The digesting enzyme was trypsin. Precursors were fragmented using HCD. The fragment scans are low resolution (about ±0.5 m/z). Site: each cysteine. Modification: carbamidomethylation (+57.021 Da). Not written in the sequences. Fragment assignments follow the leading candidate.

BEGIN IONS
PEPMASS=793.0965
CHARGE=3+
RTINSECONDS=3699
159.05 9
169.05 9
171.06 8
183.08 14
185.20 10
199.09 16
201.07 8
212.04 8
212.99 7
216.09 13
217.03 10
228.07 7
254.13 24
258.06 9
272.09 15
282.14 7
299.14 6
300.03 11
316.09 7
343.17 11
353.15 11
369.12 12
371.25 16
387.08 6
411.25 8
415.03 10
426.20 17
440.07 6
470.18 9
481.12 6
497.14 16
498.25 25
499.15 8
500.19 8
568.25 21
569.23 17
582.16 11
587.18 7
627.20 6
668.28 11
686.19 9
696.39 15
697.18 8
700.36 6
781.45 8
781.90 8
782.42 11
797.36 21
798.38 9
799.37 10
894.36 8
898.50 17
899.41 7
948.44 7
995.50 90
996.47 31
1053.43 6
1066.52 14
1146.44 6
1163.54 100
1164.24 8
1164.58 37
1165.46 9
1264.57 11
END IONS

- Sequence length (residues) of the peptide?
  24 residues long.

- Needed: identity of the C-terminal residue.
  Arginine, R.

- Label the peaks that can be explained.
  369.12,y3+ +PPR
185.20,y3++
426.20,y4+ +G
497.14,y5+ +A
568.25,y6+ +A
696.39,y7+ +Q
797.36,y8+ +T
995.50,y10+ +PT
498.25,y10++
1066.52,y11+ +A
1163.54,y12+ +P
582.16,y12++
1264.57,y13+ +T
201.07,b2+ +LS
371.25,b4+ +AV
700.36,b7+ +ISE
799.37,b8+ +V
183.08,b2-H2O+
353.15,b4-H2O+
343.17,a4+
254.13,b3-H2O+ or y2-H2O+
272.09,y2+ or b3+
898.50,b9+ or y9+
798.38,y8+ 13C
996.47,y10+ 13C

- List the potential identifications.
  LSAVISEVVSQTPAPTTQAAGPPR
Estimated probability: 99%

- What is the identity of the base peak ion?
  The m/z 1163.54 peak is y12+, meaning the last 12 residues (PAPTTQAAGPPR), charge 1+.

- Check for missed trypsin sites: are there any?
  Missed sites: 0.

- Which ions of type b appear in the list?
  b2, b4, b7 and b8.

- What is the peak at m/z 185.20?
  The peak at m/z 185.20 is y3++: the last 3 residues (PPR), charge 2+.